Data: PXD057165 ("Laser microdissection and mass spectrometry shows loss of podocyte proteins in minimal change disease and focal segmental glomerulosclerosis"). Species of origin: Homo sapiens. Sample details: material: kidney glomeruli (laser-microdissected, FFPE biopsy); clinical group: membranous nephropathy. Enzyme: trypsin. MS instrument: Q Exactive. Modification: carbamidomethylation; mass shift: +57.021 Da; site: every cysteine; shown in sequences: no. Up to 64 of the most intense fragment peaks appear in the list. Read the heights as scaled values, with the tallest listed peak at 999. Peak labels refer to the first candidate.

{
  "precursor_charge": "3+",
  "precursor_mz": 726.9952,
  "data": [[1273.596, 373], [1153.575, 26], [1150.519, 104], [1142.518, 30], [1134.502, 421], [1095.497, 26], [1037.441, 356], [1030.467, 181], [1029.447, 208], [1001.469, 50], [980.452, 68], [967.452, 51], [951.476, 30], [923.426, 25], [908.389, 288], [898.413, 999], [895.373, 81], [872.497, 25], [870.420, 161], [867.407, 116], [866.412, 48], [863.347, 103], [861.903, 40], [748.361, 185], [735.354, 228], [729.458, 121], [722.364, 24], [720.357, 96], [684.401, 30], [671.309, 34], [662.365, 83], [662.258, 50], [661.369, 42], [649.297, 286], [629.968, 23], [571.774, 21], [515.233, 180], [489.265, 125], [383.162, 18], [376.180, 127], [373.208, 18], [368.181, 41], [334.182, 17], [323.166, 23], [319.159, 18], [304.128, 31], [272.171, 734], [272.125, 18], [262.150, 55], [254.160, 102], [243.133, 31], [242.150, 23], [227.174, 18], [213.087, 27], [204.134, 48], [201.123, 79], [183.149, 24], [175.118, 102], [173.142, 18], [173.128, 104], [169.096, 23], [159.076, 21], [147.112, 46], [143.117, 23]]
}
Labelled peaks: {"147.112": "y1", "204.134": "y2", "319.159": "y3", "376.180": "y4", "489.265": "y5", "649.297": "y6", "748.361": "y7", "908.389": "y8", "1037.441": "y9", "1150.519": "y10", "254.160": "b2", "735.354": "b7", "368.181": "b7²⁺", "898.413": "b8", "1029.447": "b9", "515.233": "b9²⁺", "571.774": "b10²⁺", "373.208": "b3-H2O", "870.420": "a8", "159.076": "internal TG", "243.133": "internal LE"}
Candidates: {"RPHETGGYMLECVCLGN[Deamidated]GK": 0.98}
Species: Homo sapiens
Neutral mass: 2177.964 Da